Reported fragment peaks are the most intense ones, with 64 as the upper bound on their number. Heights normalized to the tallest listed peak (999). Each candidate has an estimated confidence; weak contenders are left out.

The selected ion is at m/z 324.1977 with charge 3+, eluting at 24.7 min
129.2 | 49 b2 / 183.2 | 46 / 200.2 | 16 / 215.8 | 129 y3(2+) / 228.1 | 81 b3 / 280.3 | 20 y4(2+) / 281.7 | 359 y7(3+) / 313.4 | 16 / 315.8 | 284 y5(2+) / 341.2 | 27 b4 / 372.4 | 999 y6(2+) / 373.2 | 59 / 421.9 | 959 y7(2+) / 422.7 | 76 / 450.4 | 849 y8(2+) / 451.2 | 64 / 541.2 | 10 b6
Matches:
1) AGVLAEVRR (prob. 0.99)
Error: -0.7 ppm | Explained intensity: 93% | Bond coverage: 6 of 8 | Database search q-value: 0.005 | Precursor neutral mass: 969.571 Da | Residues whose order the peaks leave open: V7-R9

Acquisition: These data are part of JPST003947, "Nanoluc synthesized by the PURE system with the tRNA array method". The study builds a tRNA array method to express all 21 tRNAs from one polycistronic DNA template in a reconstituted cell-free transcription/translation system (PURE system), allowing genetic code reassignment. Nanoluc with five Leu CUU codons changed to ACG was translated with either tRNA-Thr(CGU) or tRNA-Leu(CGU), and LC-MS/MS checked which amino acid was incorporated at the ACG codons. Recorded for this sample: material: in vitro translated Nanoluc protein. The proteins underwent trypsin digestion. Measured on LTQ Orbitrap Velos (CID). MS2 resolution: low (0.5 m/z tolerance).